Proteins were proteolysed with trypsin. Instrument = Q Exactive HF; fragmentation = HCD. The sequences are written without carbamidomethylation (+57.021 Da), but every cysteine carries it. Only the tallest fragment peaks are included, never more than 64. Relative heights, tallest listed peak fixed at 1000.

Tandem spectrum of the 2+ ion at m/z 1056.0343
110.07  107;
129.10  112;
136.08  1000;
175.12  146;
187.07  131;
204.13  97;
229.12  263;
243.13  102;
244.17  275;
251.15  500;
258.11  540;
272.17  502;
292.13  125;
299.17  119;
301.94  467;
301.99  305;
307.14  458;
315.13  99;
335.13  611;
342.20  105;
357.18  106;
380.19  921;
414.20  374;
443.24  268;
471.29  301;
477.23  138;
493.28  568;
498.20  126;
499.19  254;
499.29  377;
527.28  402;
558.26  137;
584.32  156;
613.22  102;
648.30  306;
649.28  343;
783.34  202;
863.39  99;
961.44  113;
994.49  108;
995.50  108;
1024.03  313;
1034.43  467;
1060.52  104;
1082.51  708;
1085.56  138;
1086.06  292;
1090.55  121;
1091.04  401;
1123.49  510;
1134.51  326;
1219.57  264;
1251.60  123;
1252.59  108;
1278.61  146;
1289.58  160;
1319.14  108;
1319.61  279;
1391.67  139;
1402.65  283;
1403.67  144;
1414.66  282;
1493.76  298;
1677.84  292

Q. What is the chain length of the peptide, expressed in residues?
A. 17 residues long.

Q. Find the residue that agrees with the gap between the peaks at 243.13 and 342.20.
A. Gap 99.07: valine (V), residue mass 99.07.

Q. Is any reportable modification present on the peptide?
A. Yes, it carries oxidation on M15.

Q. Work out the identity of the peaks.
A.
129.10: y1-H2O+
136.08: imm(Y)
243.13: b2+
244.17: y2+
342.20: b3+
584.32: b5+
649.28: y5+
1024.03: precursor-CH4SO++
1123.49: y9+
1251.60: y10+
1414.66: y11+

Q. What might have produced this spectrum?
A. LEVELLYKPFTEEEM[Oxidation]PK, very high
Probable co-eluting peptide: VEQGIPEDDPRNPAVIADLVGDNVGDCAAR, charge 3, m/z 1054.84; its peaks: y1+ 175.12, b2+ 229.12, b3+ 357.18, b4+ 414.20, y4+ 477.23, b5+ 527.28, y10+ 1034.43